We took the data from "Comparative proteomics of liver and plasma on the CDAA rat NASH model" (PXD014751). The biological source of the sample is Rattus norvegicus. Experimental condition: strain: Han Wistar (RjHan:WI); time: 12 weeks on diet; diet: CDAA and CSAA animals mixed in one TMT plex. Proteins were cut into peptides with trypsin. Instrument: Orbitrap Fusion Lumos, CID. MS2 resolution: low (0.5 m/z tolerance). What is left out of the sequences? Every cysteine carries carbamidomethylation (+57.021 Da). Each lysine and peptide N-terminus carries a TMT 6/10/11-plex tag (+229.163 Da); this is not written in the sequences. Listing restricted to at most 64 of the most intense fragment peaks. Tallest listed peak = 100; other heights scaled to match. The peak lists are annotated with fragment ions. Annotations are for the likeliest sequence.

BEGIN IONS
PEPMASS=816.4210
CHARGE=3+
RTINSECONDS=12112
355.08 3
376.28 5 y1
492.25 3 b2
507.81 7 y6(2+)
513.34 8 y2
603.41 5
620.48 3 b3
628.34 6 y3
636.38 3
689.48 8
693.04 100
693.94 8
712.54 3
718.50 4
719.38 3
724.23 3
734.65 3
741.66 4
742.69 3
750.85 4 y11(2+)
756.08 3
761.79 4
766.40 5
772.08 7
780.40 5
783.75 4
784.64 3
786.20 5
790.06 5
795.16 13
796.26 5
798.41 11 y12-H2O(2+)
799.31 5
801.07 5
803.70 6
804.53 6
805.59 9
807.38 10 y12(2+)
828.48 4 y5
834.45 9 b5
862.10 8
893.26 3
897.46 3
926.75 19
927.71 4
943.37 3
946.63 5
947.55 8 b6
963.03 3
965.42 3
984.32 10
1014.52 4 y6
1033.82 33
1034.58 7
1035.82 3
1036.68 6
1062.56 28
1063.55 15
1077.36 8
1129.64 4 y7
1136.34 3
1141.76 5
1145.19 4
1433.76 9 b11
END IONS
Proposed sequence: FDQVDISNGLDWSLDHK
Certainty: 99%
Runners-up: none
Modified residues: only the fixed ones
Chemical formula: C104[13C]8H169N25[15N]2O34
Mass error: -5.0 ppm
Bonds covered: 10 of 16
Protein match: Regucalcin (Rgn, Q03336)
Location: 147-163
Observed mass: 2446.241 Da
Termini: one end was not made by the enzyme
Order taken from the database: F1-D2, V4-D5, S7-L10, S13-L14